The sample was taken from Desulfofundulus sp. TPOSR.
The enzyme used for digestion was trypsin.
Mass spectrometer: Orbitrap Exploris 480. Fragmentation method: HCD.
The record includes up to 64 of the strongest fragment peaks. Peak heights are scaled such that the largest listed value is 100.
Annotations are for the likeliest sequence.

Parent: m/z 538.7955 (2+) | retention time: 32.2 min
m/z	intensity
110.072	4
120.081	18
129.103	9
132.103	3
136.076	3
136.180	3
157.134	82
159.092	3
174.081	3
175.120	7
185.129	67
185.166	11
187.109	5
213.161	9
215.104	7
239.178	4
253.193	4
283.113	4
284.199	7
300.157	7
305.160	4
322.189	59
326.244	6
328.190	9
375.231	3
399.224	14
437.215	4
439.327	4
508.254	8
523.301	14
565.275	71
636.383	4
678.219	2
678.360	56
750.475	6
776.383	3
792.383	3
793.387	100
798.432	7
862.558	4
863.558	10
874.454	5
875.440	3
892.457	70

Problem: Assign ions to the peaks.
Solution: Imm-F = 120.081, a2 = 157.134, y1 = 175.120, b2 = 185.129, int. LV-CO = 185.166, int. VD-CO = 187.109, int. LV = 213.161, int. VD = 215.104, b3 = 284.199, y2-NH3 = 305.160, y2 = 322.189, int. LVD = 328.190, b4 = 399.224, y3 = 437.215, y4 = 508.254, y5 = 565.275, y6 = 678.360, y7 = 793.387, y8 = 892.457

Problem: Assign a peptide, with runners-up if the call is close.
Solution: ALVDLGADFR
Match confidence: 99%

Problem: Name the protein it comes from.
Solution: N-acetyl-gamma-glutamyl-phosphate reductase (argC, A0A6N7IMA4, Desulfofundulus thermobenzoicus), residues 94 to 103; it is shared, with other genes numbering 1.

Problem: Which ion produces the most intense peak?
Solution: You are looking at y7 at m/z 793.387, which corresponds to the last 7 residues (DLGADFR), charge 1+.

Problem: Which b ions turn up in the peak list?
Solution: b2, b3 and b4.